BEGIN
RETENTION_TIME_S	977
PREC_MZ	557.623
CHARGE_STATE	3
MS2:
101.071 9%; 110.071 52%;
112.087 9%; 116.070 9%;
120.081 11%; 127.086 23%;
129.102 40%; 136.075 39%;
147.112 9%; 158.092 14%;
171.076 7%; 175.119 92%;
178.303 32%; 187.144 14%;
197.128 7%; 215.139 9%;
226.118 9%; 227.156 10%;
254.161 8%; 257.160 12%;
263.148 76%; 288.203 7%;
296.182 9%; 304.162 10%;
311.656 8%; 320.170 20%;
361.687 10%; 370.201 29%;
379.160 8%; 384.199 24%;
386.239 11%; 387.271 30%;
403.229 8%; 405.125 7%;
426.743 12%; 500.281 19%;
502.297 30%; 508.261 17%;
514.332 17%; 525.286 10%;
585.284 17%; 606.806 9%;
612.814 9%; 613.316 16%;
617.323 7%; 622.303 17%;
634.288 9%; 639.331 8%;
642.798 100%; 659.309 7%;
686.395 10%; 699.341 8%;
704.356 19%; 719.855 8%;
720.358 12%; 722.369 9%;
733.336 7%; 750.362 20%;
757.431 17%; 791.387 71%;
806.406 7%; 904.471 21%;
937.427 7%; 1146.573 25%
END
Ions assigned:
175.119  y1
387.271  y3
502.297  y4
617.323  y5
704.356  y6
791.387  y7
904.471  y8
1146.573  y10
525.286  b4
263.148  b4^2
639.331  b5
320.170  b5^2
384.199  b6^2
585.284  b10^2
642.798  b11^2
699.341  b12^2
158.092  y1-NH3
257.160  y2-NH3
296.182  b2-NH3
508.261  b4-NH3
622.303  b5-NH3
311.656  b5-NH3^2
750.362  b6-NH3
634.288  b11-NH3^2
254.161  internal-RP
405.125  internal-SSDD
101.071  Q immonium
112.087  R-NH3 immonium
First choice: RRPDNQISSDDIVR
Probability correct: 99%
Other contenders: none in contention
Elemental formula: C67H115N25O25
Calculated mass: 1669.8496 Da
Matched intensity: 57%
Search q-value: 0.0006
From protein: Vacuolar-sorting protein SNF8 (O3P69_015221, A0AAW0T570)
Protein positions: 131-144
Taxon: Scylla paramamosain
Observed mass: 1669.847 Da

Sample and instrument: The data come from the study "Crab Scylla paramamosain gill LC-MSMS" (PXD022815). Taxon: Scylla paramamosain. The digestion used trypsin. Data were collected with HCD fragmentation on Orbitrap Fusion Lumos.